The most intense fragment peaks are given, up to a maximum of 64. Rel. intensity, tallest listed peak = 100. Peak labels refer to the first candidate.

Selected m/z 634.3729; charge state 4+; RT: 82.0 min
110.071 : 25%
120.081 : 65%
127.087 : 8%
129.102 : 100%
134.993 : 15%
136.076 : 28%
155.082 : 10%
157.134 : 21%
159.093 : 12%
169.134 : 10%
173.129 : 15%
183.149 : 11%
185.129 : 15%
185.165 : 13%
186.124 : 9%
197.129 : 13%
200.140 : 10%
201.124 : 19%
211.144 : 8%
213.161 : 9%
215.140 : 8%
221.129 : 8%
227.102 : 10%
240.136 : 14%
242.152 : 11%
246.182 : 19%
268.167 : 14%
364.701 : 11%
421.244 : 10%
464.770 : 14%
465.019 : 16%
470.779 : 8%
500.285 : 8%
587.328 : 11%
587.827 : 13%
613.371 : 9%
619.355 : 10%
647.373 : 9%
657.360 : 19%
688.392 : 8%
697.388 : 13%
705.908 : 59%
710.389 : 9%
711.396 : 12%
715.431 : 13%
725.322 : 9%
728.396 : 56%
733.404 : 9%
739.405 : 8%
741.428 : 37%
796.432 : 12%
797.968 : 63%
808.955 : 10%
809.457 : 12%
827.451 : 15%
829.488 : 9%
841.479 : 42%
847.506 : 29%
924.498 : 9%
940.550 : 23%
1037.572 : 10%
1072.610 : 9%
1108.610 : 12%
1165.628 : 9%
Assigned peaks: a2 201.12 | y2 246.18 | b7^2 364.70 | b8^2 421.24 | b9^2 470.78 | internal TREL 500.29 | b6 657.36 | y12-NH3^2 697.39 | y12^2 705.91 | b7-H2O 710.39 | b7 728.40 | y13^2 741.43 | y14^2 797.97 | b8 841.48 | y15^2 847.51 | b9 940.55 | b20-NH3^2 1072.61
Peptide: DLKATQALVLAPTRELAQQIQKV (good)
Matched intensity: 38% | Neutral mass: 2533.462 Da

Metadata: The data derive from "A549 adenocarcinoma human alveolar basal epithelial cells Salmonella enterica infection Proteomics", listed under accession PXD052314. The study's record names Escherichia coli and Homo sapiens. Conditions of this sample: strain: A549; material: cells. Protease treatment was omitted before the peptides were measured. Instrument and fragmentation method: Orbitrap Exploris 480, HCD.